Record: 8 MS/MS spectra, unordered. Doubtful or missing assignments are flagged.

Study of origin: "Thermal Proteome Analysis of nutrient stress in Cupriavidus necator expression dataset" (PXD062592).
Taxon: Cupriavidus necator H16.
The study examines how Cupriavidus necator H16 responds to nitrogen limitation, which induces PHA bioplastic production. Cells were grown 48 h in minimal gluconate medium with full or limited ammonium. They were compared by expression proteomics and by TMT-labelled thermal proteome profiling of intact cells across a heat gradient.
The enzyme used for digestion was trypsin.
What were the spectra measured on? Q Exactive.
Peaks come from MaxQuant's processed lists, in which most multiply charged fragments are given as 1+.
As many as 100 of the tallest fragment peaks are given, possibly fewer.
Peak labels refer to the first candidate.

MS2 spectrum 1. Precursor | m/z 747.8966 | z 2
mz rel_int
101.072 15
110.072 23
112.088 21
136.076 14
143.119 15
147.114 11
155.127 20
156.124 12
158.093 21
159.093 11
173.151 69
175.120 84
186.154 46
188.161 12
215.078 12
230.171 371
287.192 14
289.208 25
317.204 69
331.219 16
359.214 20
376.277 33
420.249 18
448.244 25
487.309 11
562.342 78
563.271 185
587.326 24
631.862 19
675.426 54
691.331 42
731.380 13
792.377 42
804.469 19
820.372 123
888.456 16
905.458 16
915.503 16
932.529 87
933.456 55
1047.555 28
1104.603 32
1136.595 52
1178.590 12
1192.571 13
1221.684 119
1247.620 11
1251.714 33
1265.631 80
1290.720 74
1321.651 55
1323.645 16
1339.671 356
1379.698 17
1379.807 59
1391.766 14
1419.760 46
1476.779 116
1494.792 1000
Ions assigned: y3 +K[+229.1629]EG = 562.34, y4 +I = 675.43, y5 +E = 804.47, y6 +Q = 932.53, y7 +D = 1047.56, y8 +M = 1178.59, b1 +[+229.1629]-S = 317.20, b2 +M = 448.24, b3 +D = 563.27, b4 +Q = 691.33, b5 +E = 820.37, b6 +I = 933.46, b7 +K[+229.1629] = 1290.72, b8 +E = 1419.76, y6-NH3 = 915.50, a1 = 289.21, a2 = 420.25, a5 = 792.38, a6 = 905.46, a8 = 1391.77, parent = 1494.79, Imm-Q = 101.07, whole tag = 230.17
Match: [+229.1629]-SMDQEIK[+229.1629]EG, firm, 99%
Precursor mass error: -1.0 ppm

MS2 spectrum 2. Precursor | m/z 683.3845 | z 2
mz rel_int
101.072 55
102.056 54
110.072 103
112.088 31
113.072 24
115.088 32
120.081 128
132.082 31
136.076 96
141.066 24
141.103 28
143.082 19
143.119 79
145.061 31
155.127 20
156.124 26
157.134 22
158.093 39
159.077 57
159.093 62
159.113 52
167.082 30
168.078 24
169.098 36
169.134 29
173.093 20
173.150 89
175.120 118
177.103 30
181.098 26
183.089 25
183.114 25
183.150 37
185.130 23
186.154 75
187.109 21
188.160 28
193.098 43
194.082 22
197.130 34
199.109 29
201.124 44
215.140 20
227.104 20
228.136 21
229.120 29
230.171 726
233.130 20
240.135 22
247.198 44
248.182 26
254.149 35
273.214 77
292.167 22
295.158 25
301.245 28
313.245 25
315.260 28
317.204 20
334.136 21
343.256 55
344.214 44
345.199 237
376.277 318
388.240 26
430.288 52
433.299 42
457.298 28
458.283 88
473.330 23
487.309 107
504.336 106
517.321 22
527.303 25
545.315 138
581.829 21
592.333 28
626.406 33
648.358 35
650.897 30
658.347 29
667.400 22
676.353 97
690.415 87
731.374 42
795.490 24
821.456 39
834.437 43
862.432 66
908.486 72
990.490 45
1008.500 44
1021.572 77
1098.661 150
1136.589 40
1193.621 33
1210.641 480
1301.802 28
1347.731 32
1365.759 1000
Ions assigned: y1 +K[+229.1629] = 376.28, y2 +Q = 504.34, y3 +W = 690.42, y4 +M = 821.46, y5 +S = 908.49, y6 +L = 1021.57, b1 +[+229.1629]-D = 345.20, b2 +L = 458.28, b3 +S = 545.32, b4 +M = 676.35, b5 +W = 862.43, b6 +Q = 990.49, y2-NH3 = 487.31, b3-H2O = 527.30, b4-H2O = 658.35, a1 = 317.20, a2 = 430.29, a3 = 517.32, a4 = 648.36, a5 = 834.44, parent = 1365.76, Imm-Q = 101.07, Imm-W = 159.09, whole tag = 230.17
Match: [+229.1629]-DLSMWQK[+229.1629], firm, 99%
Precursor mass error: +1.2 ppm

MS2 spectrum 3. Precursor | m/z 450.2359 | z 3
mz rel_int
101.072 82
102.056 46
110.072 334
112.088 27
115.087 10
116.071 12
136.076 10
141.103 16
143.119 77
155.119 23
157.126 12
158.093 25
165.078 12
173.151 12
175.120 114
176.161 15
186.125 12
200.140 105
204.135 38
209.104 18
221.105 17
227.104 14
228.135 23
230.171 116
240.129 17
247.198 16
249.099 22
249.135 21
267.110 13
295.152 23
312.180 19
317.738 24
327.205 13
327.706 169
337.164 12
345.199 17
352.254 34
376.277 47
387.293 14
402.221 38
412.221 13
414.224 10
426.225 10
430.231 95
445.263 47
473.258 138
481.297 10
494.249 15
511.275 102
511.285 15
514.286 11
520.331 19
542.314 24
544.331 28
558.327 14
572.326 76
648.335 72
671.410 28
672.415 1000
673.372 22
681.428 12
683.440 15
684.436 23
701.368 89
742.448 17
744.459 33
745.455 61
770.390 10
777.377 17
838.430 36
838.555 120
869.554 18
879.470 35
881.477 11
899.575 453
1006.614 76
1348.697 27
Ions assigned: y1 +R = 175.12, y2 +H = 312.18, y4 +AQ = 511.28, y5 +H = 648.34, y6 +E = 777.38, b1 +[+229.1629]-D = 345.20, b2 +G = 402.22, b3 +A = 473.26, b4 +V = 572.33, b5 +E = 701.37, b6 +H = 838.43, y1-NH3 = 158.09, y2-NH3 = 295.15, y4-NH3 = 494.25, a3 = 445.26, a4 = 544.33, a5 = 673.37, parent = 1348.70, int(GAV) = 228.14, int(HAQ) = 337.16, Imm-Q = 101.07, Imm-E = 102.06, Imm-H = 110.07, Imm-R-NH3 = 112.09, whole tag = 230.17
Match: [+229.1629]-DGAVEHAQHR, firm, 99%
Precursor mass error: +0.9 ppm

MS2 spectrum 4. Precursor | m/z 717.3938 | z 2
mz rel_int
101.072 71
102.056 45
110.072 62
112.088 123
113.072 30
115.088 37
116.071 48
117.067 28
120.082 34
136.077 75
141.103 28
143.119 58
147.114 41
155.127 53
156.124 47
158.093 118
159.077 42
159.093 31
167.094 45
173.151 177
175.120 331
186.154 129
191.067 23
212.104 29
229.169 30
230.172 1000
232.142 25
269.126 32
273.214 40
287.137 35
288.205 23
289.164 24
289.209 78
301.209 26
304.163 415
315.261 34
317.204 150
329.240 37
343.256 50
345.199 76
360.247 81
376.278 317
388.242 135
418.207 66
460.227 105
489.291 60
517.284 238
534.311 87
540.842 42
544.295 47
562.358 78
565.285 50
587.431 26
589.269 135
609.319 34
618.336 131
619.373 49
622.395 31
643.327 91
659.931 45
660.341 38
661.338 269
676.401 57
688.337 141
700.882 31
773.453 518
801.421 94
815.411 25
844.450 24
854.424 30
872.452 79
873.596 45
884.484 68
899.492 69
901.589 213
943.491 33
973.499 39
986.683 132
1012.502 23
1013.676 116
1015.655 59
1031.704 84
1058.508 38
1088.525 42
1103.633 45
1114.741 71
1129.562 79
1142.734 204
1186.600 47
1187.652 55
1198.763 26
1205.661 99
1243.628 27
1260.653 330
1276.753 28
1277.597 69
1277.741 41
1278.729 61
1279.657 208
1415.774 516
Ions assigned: no ion series assigned
Match: unassigned

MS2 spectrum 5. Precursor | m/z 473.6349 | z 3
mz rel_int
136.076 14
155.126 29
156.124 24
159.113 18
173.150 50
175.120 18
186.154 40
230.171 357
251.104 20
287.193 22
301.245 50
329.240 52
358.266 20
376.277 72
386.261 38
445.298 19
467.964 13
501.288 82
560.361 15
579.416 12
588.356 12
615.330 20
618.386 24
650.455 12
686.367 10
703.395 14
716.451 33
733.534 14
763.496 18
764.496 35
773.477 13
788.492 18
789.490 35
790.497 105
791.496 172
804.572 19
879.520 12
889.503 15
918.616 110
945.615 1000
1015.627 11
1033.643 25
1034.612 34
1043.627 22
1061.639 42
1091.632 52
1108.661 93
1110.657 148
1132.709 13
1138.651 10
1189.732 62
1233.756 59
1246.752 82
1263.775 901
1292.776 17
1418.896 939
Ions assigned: y1 +K[+229.1629] = 376.28, y2 +K[+229.1629] = 733.53, y3 +A = 804.57, y4 +N = 918.62, y5 +D = 1033.64, y6 +V = 1132.71, b1 +[+229.1629]-G = 287.19, b2 +V = 386.26, b3 +D = 501.29, b4 +N = 615.33, b5 +A = 686.37, b6 +K[+229.1629] = 1043.63, y5-H2O = 1015.63, a2 = 358.27, parent-NH3 3+ = 467.96, parent = 1418.90, whole tag = 230.17
Match: [+229.1629]-GVDNAK[+229.1629]K[+229.1629], good, 90%
Precursor mass error: -2.3 ppm

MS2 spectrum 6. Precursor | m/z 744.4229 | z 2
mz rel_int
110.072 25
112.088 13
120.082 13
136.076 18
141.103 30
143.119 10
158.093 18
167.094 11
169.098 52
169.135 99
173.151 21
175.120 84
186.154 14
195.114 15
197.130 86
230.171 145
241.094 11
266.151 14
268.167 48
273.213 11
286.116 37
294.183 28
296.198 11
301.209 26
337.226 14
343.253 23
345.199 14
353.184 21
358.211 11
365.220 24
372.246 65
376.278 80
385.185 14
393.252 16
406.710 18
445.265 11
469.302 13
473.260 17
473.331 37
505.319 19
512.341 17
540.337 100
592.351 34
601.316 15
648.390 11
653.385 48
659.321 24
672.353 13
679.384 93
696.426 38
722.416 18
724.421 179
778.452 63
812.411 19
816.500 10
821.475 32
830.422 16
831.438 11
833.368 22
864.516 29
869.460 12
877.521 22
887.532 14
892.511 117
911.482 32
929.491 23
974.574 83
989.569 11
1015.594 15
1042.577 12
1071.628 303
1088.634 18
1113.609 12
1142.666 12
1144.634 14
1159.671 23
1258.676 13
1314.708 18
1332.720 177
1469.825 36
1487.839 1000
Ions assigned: y1 +R = 175.12, y8 = 816.50, y9 +A = 887.53, y10 +Q = 1015.59, y11 +E = 1144.63, b3 +[+229.1629]-GGE = 473.26, b4 +Q = 601.32, b5 +A = 672.35, b7 +AS = 830.42, b8 +V = 929.49, b9 +L = 1042.58, b10 +A = 1113.61, y1-NH3 = 158.09, y3-NH3 = 358.21, b7-H2O = 812.41, b8-H2O = 911.48, a3 = 445.27, parent = 1487.84, Imm-R-NH3 = 112.09, whole tag = 230.17
Match: [+229.1629]-GGEQAASVLATVR, good, 90%
Precursor mass error: +0.4 ppm

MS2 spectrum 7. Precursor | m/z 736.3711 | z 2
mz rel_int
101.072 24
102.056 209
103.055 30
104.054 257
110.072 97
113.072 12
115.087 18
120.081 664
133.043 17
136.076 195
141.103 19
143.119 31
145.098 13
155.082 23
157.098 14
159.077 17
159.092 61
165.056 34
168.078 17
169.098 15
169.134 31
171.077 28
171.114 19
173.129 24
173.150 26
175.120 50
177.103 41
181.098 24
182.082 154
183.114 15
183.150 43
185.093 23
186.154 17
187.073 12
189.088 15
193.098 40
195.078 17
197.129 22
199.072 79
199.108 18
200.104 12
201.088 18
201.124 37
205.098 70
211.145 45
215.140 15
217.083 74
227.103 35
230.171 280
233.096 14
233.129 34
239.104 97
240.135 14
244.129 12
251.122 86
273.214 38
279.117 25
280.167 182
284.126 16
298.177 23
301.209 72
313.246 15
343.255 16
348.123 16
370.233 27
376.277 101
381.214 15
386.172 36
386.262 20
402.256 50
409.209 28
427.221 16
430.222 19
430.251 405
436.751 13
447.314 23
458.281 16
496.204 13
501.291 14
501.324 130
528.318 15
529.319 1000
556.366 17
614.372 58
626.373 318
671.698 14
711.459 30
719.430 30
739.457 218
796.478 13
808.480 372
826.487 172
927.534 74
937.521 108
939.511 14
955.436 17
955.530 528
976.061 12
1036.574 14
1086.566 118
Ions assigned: y1 +Y = 182.08, y2 +G = 239.10, y3 +F = 386.17, b1 +[+229.1629]-A = 301.21, b2 +E = 430.25, b3 +V = 529.32, b4 +P = 626.37, b5 +L = 739.46, b6 +S = 826.49, b7 +E = 955.53, b8 +M = 1086.57, b6-H2O = 808.48, b7-H2O = 937.52, a1 = 273.21, a2 = 402.26, a3 = 501.32, a5 = 711.46, a7 = 927.53, int(VP-CO) = 169.13, int(LS-CO) = 173.13, int(FG-CO) = 177.10, int(LS-H2O) = 183.11, int(PL-CO) = 183.15, int(SE-CO) = 189.09, int(VP) = 197.13, int(SE-H2O) = 199.07, int(LS) = 201.12, int(FG) = 205.10, int(PL) = 211.15, int(SE) = 217.08, int(MF-CO) = 251.12, int(MF) = 279.12, int(PLS-H2O) = 280.17, int(PLS) = 298.18, int(SEM) = 348.12, int(PLSE) = 427.22, Imm-E = 102.06, Imm-M = 104.05, Imm-F = 120.08, Imm-Y = 136.08, whole tag = 230.17
Match: [+229.1629]-AEVPLSEMFGY, firm, 99%
Precursor mass error: +0.6 ppm

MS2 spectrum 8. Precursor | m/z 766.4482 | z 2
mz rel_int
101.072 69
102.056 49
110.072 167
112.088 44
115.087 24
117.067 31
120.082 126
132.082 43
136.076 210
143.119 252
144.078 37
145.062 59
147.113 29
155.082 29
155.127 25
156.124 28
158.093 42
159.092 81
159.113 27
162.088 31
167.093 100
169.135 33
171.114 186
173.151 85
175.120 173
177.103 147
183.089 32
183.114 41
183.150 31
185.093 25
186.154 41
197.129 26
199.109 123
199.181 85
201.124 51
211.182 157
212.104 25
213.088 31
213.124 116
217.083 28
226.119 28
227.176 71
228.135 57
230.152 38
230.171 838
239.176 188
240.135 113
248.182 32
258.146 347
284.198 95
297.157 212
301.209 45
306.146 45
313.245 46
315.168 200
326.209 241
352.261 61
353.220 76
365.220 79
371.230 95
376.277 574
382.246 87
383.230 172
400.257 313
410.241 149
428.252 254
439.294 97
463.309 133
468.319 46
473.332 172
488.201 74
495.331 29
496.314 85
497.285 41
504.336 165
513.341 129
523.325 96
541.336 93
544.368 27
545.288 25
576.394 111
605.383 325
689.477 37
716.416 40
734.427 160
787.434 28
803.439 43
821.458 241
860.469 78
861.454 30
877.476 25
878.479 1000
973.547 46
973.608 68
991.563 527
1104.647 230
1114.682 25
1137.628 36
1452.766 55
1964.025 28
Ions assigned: y1 +K[+229.1629] = 376.28, y2 +Q = 504.34, y3 +T = 605.38, y4 +E = 734.43, y5 +S = 821.46, y6 +G = 878.48, y7 +L = 991.56, y8 +L = 1104.65, b2 +GL = 171.11, b3 +S = 258.15, b4 +G = 315.17, b5 +L = 428.25, b6 +L = 541.34, y4-H2O = 716.42, y6-H2O = 860.47, y6-NH3 = 861.45, y7-H2O = 973.55, b3-H2O = 240.14, b4-H2O = 297.16, b5-H2O = 410.24, b6-H2O = 523.33, a2 = 143.12, a3 = 230.15, a5 = 400.26, a6 = 513.34, int(SG-CO) = 117.07, int(SG) = 145.06, int(LS-H2O) = 183.11, int(LL-CO) = 199.18, int(LS) = 201.12, int(SE) = 217.08, int(LL) = 227.18, int(GLL) = 284.20, int(LSGL) = 371.23, Imm-Q = 101.07, Imm-E = 102.06, whole tag = 230.17
Match: GLSGLLLGSETQK[+229.1629], firm, 98%
Precursor mass error: -0.1 ppm